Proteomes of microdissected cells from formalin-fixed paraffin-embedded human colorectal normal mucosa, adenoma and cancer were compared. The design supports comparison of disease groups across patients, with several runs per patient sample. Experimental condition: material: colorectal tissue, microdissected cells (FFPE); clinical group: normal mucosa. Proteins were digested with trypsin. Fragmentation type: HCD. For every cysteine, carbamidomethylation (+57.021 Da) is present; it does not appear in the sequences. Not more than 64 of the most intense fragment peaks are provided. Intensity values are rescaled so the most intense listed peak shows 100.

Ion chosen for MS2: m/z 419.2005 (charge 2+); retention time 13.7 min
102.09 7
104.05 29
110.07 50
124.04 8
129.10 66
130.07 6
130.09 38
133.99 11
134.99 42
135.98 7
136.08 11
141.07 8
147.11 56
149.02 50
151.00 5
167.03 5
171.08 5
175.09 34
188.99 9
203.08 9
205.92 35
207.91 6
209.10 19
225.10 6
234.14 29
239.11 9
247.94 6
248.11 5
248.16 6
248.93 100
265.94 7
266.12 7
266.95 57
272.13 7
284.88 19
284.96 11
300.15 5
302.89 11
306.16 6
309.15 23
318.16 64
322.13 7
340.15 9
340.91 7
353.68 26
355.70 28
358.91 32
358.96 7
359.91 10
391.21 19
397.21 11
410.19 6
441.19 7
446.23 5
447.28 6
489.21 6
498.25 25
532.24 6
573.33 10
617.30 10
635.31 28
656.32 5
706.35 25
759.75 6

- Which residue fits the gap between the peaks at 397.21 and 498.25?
  That is a gap of 101.04, so it matches threonine (T) (residue mass 101.05).

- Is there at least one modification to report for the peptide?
  No.

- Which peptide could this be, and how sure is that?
  MAHTYSK
ID confidence: 99%

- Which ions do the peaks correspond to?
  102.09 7 ?
104.05 29 imm. M
110.07 50 imm. H
124.04 8 ?
129.10 66 y1-H2O
130.07 6 ?
130.09 38 y1-NH3
133.99 11 ?
134.99 42 ?
135.98 7 ?
136.08 11 imm. Y
141.07 8 ?
147.11 56 y1
149.02 50 ?
151.00 5 ?
167.03 5 ?
171.08 5 ?
175.09 34 a2
188.99 9 ?
203.08 9 b2
205.92 35 ?
207.91 6 ?
209.10 19 int. AH
225.10 6 ?
234.14 29 y2
239.11 9 int. HT
247.94 6 ?
248.11 5 ?
248.16 6 ?
248.93 100 ?
265.94 7 ?
266.12 7 ?
266.95 57 ?
272.13 7 ?
284.88 19 ?
284.96 11 ?
300.15 5 ?
302.89 11 ?
306.16 6 ?
309.15 23 y5-H2O^2+
318.16 64 y5^2+
322.13 7 b3-H2O
340.15 9 b3
340.91 7 ?
353.68 26 y6^2+
355.70 28 ?
358.91 32 ?
358.96 7 ?
359.91 10 ?
391.21 19 ?
397.21 11 y3
410.19 6 precursor-H2O^2+
441.19 7 b4
446.23 5 ?
447.28 6 ?
489.21 6 int. HTYS
498.25 25 y4
532.24 6 ?
573.33 10 ?
617.30 10 y5-H2O
635.31 28 y5
656.32 5 ?
706.35 25 y6
759.75 6 ?

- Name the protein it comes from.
  Ankyrin repeat and SAM domain-containing protein 4B (ANKS4B, Q8N8V4), residues 161 to 167.